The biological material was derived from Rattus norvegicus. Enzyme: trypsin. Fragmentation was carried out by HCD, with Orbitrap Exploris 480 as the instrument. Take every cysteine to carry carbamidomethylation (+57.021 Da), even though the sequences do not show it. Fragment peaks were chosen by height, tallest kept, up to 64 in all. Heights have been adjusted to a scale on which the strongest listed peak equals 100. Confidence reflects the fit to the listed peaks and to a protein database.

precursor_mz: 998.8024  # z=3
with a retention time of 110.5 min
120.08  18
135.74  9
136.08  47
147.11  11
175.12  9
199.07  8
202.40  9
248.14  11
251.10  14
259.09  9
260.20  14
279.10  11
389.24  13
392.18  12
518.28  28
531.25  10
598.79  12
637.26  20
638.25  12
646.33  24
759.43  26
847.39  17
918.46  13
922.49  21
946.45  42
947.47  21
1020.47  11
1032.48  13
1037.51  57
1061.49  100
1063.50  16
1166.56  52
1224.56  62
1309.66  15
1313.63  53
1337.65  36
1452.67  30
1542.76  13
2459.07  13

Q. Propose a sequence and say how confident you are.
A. DDSYRPIVDYIDTQFEN(deam)YLQEELK [99%]

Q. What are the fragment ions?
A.
1061.49: b9
1224.56: b10
1037.51: y8
1313.63: y10
1166.56: y9
136.08: imm(Y)
946.45: b8
1337.65: b11
1452.67: b12
518.28: y4
759.43: y6
646.33: y5
922.49: y7
637.26: b5
120.08: imm(F)
847.39: b7
251.10: internal-SY
260.20: y2
1542.76: y12
2459.07: b20-H2O
389.24: y3
392.18: internal-DYI
147.11: y1
1020.47: y8-NH3
279.10: internal-DY
531.25: b9^2

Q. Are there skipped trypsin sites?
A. No missed sites.

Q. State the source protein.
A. Septin-8 (Septin8, B0BNF1), residues 114 to 137.